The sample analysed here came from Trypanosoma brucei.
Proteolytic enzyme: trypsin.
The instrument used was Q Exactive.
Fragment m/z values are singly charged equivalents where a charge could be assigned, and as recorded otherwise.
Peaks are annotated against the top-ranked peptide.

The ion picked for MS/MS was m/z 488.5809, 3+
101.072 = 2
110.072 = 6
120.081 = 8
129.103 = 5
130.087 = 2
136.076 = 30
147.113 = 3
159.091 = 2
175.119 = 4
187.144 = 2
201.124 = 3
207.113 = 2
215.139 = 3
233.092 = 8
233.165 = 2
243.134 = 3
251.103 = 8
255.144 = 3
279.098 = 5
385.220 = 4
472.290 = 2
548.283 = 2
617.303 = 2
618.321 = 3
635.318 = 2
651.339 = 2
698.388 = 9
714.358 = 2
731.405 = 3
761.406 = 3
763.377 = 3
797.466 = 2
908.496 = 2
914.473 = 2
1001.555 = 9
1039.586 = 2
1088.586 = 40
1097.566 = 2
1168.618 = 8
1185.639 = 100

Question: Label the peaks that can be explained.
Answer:
120.081	immonium F
136.076	immonium Y
175.119	y1
201.124	int IS
215.139	int EI-CO
243.134	int EI
251.103	a2
255.144	y2-NH3
279.098	b2
472.290	y4
698.388	y6
714.358	int PSFRPE
1001.555	y8
1088.586	y9
1168.618	y10-NH3
1185.639	y10

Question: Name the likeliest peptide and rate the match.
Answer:
#1 YDPSFRPEISPR [99%]